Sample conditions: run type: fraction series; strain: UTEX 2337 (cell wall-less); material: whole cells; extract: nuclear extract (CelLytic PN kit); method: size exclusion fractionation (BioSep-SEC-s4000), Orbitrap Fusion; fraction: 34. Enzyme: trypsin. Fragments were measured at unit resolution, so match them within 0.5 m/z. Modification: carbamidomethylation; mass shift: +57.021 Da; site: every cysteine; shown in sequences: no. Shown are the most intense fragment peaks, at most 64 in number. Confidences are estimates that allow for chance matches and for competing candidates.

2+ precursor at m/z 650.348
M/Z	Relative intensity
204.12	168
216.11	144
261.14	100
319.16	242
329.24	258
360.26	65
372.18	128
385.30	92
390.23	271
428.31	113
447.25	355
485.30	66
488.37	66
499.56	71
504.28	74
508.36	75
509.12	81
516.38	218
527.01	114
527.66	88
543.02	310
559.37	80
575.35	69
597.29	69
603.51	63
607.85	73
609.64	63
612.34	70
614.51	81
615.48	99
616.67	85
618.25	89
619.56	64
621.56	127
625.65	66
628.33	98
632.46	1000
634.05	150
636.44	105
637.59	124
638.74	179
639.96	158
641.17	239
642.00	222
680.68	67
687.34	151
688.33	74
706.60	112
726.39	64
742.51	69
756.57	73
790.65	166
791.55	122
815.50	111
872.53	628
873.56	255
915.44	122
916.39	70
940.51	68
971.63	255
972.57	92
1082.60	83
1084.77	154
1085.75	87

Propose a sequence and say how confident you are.
SQLVGQQAQAAAK (prob. 99%)

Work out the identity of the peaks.
ion	m/z
y4	360.26
y5	488.37
y6	559.37
y7	687.34
y8	815.50
y9	872.53
y10	971.63
y11	1084.77
y11²⁺	543.02
b2	216.11
b3	329.24
b4	428.31
b5	485.30
b9	940.51
b11	1082.60
y7 isotope	688.33
y9 isotope	873.56
y10 isotope	972.57
y11 isotope	1085.75

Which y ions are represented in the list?
y4, y5, y6, y7, y8, y9, y10 and y11.

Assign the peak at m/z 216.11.
That's b2 at m/z 216.11, in other words the first 2 residues (SQ), charge 1+.

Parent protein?
GYF domain-containing protein (CHLRE_09g396326v5, A0A2K3DEK7), residues 266 to 278.